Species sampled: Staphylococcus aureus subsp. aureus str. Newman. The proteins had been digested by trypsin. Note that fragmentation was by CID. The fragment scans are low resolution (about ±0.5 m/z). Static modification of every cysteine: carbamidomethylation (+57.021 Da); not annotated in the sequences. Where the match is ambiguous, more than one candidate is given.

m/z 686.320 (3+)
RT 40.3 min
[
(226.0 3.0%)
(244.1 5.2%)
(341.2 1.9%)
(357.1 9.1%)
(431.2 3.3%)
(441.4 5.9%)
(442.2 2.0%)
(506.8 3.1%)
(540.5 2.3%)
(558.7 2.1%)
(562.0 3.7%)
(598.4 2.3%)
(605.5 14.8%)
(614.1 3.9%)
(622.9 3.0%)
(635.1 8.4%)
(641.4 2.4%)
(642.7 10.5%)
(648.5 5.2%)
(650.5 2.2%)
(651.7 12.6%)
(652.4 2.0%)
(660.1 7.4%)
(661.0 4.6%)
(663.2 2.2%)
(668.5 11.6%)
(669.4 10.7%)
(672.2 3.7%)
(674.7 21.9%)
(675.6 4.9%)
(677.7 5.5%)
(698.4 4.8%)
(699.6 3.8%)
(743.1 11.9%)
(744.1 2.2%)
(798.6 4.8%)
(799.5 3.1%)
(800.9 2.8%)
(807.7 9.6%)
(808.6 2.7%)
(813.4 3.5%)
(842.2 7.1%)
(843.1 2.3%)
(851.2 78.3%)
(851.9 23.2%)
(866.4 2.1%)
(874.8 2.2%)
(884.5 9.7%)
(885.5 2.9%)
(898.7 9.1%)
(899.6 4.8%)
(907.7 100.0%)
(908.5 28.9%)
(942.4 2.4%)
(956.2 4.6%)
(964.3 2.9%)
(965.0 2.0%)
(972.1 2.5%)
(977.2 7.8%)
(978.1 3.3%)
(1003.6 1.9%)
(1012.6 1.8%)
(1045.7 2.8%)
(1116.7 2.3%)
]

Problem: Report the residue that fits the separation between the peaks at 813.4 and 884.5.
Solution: Difference 71.1, in line with alanine (A) (residue mass 71.0).

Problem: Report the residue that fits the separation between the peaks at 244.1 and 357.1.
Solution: The distance between the peaks is 113.0, which fits the residue mass of leucine or isoleucine (L/I), 113.1.

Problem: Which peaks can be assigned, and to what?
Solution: 441.4 y3 | 698.4 y5 | 813.4 y6 | 884.5 y7 | 506.8 y8(2+) | 635.1 y10(2+) | 743.1 y12(2+) | 807.7 y13(2+) | 851.2 y14(2+) | 907.7 y15(2+) | 605.5 y15(3+) | 972.1 y16(2+) | 244.1 b2 | 357.1 b3 | 1045.7 b9 | 622.9 b11(2+) | 866.4 y7-H2O | 898.7 y15-H2O(2+) | 226.0 b2-H2O | 442.2 y3 iso1 | 885.5 y7 iso1

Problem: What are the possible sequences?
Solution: NELSESEKQKADQEMYK
Reliability: very high

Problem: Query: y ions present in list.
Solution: y3, y5, y6, y7, y8, y10, y12, y13, y14, y15 and y16.